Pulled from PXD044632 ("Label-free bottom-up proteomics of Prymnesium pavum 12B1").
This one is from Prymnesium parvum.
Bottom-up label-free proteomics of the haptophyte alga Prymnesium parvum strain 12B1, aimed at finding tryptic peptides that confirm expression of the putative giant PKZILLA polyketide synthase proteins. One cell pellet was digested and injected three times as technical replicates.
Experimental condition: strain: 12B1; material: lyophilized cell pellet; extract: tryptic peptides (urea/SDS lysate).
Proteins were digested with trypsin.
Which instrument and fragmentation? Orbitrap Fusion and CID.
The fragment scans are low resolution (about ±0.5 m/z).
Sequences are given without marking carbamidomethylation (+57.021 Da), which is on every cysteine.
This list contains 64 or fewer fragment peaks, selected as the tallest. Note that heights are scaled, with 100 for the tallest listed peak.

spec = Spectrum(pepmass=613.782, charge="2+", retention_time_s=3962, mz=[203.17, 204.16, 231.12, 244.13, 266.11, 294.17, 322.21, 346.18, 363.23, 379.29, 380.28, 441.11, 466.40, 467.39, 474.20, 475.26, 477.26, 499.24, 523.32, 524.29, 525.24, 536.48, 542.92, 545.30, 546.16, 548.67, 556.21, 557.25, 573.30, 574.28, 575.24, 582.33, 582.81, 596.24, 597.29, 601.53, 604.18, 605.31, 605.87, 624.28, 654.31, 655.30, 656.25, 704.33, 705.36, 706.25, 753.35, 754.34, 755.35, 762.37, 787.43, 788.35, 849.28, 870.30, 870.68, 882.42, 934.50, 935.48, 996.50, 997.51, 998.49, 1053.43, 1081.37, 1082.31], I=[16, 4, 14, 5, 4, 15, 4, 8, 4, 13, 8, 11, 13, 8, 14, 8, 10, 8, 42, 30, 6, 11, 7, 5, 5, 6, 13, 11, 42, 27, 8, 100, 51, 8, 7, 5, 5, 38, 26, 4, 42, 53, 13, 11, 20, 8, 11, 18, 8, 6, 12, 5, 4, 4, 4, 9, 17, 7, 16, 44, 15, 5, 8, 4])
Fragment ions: 322.21 -> y2 | 379.29 -> y3 | 466.40 -> y4 | 523.32 -> y5 | 654.31 -> y6 | 753.35 -> y7 | 996.50 -> y9 | 231.12 -> b2 | 346.18 -> b3 | 474.20 -> b4 | 573.30 -> b5 | 704.33 -> b6 | 556.21 -> b5-NH3 | 203.17 -> a2 | 545.30 -> a5
Best candidate: MVDQVMGSGFR
Reliability: confident
PTMs: none; Bond coverage: 8 of 10; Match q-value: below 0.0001; Neutral mass: 1225.549 Da; Order not shown by the fragments: M1-V2, F10-R11